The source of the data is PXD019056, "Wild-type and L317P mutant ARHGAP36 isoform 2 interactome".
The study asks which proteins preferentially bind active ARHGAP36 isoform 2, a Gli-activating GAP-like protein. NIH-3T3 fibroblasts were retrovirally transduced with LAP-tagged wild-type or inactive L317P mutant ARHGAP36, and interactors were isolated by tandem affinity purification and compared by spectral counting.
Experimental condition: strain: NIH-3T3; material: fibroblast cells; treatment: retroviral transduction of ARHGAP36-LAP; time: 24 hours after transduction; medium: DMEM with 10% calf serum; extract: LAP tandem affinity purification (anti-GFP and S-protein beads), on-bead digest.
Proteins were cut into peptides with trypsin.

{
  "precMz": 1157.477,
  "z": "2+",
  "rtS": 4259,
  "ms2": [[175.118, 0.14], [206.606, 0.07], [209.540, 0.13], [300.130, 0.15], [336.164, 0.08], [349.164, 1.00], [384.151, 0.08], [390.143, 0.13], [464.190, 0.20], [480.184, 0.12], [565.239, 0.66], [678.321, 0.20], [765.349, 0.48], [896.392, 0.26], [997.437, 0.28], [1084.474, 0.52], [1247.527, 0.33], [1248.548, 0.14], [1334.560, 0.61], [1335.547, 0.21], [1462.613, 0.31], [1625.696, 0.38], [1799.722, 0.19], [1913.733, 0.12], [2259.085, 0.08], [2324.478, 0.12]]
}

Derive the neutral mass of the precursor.
With 1.00728 as the proton mass, (m/z − 1.00728) × 2 = 2312.939 Da.

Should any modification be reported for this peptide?
Reportable modification: yes; propionamide on C6 and propionamide on C18.

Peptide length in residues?
Peptide length = 19 residues.

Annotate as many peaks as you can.
175.118: y1 | 349.164: y2 | 464.190: y3 | 565.239: y4 | 678.321: y5 | 765.349: y6 | 896.392: y7 | 997.437: y8 | 1084.474: y9 | 1247.527: y10 | 1334.560: y11 | 1462.613: y12 | 1625.696: y13 | 1799.722: y14 | 300.130: b3 | 384.151: b4-17 | 390.143: internal-TNC(+71.04)

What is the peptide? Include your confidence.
{"NGQTNC(+71.04)YQSYSTMSITDC(+71.04)R": "99%"}

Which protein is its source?
Ribonuclease pancreatic (RNASE1, P61823, Bos taurus), residues 93 to 111.

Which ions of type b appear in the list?
b3.